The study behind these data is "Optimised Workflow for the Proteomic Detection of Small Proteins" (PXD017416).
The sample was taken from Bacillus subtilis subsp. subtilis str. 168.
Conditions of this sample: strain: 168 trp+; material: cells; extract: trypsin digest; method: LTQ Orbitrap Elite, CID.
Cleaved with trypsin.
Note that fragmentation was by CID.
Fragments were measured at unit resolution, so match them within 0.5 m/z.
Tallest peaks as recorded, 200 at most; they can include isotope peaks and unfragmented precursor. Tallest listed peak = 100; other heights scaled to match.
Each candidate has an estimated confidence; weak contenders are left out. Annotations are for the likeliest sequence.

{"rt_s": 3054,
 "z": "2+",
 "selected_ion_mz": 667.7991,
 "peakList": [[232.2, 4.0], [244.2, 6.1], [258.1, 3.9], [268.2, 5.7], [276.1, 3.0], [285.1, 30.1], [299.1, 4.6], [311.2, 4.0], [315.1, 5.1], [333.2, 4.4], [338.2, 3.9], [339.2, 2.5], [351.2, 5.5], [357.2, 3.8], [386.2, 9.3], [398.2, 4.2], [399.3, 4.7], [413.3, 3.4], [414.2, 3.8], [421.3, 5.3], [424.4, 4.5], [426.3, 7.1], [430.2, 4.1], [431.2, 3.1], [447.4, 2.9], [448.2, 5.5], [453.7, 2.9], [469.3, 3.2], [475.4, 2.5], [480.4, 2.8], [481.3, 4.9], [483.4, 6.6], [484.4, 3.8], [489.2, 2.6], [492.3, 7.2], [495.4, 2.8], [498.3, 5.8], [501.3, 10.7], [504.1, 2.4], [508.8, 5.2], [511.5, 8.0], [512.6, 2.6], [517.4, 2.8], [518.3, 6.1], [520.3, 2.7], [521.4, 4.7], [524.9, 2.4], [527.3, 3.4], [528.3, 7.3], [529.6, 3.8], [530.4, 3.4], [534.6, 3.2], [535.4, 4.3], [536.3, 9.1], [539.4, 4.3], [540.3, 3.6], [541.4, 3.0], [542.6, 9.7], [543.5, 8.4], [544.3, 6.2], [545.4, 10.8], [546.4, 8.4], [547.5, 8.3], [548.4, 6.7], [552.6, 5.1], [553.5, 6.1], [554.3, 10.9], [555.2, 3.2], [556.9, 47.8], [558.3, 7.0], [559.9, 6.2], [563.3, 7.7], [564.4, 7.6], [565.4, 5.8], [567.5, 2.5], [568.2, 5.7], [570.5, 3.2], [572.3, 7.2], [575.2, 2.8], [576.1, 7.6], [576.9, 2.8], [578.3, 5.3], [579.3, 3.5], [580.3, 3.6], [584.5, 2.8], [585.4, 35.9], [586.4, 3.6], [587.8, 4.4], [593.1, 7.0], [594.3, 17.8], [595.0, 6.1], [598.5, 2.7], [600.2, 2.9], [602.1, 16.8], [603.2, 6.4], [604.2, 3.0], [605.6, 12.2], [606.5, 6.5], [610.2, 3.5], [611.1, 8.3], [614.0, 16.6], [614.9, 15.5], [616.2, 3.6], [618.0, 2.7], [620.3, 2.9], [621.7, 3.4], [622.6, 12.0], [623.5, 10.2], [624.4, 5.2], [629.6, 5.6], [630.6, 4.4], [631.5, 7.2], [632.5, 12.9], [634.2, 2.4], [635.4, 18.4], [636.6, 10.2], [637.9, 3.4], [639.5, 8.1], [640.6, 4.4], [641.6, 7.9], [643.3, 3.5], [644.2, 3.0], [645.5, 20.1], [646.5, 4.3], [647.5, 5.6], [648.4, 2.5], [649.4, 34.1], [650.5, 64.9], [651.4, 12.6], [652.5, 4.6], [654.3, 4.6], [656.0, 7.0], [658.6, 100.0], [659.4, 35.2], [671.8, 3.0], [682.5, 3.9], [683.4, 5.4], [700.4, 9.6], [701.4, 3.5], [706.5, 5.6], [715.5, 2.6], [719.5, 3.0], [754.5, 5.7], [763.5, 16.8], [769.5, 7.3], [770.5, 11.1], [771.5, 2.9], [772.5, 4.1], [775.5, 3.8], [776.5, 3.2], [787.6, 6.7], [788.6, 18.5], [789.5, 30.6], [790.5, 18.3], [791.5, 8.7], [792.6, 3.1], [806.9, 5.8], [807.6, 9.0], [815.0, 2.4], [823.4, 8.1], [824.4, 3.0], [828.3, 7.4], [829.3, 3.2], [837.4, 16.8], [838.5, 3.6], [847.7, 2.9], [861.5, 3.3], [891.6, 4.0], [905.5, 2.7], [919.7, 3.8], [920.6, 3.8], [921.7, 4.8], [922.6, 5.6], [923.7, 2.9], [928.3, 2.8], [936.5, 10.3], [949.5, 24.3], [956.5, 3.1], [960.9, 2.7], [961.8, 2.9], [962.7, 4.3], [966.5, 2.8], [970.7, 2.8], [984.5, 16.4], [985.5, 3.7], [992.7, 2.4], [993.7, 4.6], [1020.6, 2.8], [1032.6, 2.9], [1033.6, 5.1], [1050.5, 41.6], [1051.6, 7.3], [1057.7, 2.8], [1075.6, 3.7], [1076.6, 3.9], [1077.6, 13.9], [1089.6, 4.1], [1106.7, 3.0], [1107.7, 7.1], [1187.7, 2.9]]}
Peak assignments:
- y4, 498.3
- y5 +H, 635.4
- y7 +TA, 807.6
- y8 +E, 936.5
- y9 +N, 1050.5
- y10(2+) +H, 594.3
- b2 +FH, 285.1
- b3 +N, 399.3
- b4 +E, 528.3
- b6 +TA, 700.4
- b7 +H, 837.4
- b8 +F, 984.5
- b9(2+) +Q, 556.9
- b6-NH3, 683.4
- b10(2+) or y10-H2O(2+), 585.4
- precursor-H2O(2+), 658.6
- b6+i, 701.4
- b7+i, 838.5
- b8+i, 985.5
- y9+i, 1051.6
Proposed peptide: FHNETAHFQGF
Conf.: 0.99
Molecular formula: C62H79N17O17
Theoretical neutral mass: 1333.5840 Da
Explained intensity: 26%
Species: Bacillus subtilis
Neutral mass: 1333.584 Da
Termini: one end was not made by the enzyme
Residues whose order the peaks leave open: T5-A6, G10-F11